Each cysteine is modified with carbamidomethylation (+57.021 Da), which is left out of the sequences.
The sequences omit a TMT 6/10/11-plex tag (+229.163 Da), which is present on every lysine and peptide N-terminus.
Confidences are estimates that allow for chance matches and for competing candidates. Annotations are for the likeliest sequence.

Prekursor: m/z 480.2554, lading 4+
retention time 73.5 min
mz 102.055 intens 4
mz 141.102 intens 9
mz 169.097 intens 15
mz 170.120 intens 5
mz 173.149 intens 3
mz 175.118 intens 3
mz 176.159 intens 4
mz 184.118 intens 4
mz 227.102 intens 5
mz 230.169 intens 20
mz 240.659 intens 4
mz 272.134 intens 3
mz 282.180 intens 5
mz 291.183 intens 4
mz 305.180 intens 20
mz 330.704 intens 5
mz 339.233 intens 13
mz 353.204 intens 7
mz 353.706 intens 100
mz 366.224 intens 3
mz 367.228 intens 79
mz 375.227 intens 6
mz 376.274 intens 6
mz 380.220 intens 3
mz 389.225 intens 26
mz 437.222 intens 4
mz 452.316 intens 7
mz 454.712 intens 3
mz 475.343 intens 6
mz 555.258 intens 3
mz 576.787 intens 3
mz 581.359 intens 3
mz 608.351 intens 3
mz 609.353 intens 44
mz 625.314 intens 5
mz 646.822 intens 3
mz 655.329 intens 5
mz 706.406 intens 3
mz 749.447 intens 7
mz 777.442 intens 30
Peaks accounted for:
175.118 y1
655.329 y11^2
367.228 b1
184.118 b1^2
240.659 b2^2
609.353 b3
305.180 b3^2
706.406 b4
353.706 b4^2
777.442 b5
389.225 b5^2
272.134 y2-17
646.822 y11-17^2
380.220 b5-18^2
339.233 a1
452.316 a2
581.359 a3
749.447 a5
141.102 PA-28 internal
169.097 PA internal
227.102 EP internal
282.180 PAL internal
102.055 immonium E
230.169 intact tag
Matches:
1) HLEPALAFQLELNR + a calcium ion in place of two protons (+37.947 Da) (site open), probability 0.40

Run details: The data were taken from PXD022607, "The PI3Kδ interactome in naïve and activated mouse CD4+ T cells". This one is from Mus musculus. Experimental condition: material: CD4+ T cell blasts; extract: streptavidin affinity purification; mixed: p110δ-AviTag vs control pull-down, unstimulated vs TCR-stimulated. The peptides result from digestion with trypsin. For these measurements the instrument was Q Exactive Plus and fragmentation was done by HCD.